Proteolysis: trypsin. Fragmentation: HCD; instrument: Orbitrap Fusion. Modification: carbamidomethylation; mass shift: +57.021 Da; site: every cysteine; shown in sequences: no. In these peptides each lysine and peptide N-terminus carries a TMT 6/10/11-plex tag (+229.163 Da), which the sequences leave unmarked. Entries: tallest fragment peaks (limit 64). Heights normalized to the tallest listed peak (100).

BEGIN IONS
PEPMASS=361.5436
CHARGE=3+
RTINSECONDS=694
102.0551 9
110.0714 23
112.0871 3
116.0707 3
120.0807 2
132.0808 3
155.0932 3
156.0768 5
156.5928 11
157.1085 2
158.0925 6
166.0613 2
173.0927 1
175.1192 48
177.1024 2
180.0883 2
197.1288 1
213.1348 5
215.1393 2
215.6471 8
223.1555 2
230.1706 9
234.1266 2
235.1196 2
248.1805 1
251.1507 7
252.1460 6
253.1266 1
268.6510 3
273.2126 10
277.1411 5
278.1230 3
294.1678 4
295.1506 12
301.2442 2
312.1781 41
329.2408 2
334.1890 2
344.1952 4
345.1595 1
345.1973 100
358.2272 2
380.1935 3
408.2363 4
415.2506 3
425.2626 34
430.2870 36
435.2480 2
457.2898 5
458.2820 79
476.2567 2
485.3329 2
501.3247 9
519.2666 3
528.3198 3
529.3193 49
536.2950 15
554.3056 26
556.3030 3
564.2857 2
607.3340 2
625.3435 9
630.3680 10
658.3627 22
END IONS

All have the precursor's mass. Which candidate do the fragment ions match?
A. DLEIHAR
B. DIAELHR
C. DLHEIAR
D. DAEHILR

Result: B, DIAELHR.

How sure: secure, 99%
Peak assignments: imm(E) 102.0551, imm(H) 110.0714, imm(R-17) 112.0871, y2^2 156.5928, y1-18 157.1085, y1-17 158.0925, y1 175.1192, y3^2 213.1348, int LH-28 223.1555, cleaved tag 230.1706, int LH 251.1507, y4-18^2 268.6510, y2-18 294.1678, y2-17 295.1506, y2 312.1781, b1 345.1973, int ELH 380.1935, y3-17 408.2363, y3 425.2626, a2 430.2870, b2 458.2820, a3 501.3247, b3 529.3193, y4-18 536.2950, y4 554.3056, y5-18 607.3340, y5 625.3435, a4 630.3680, b4 658.3627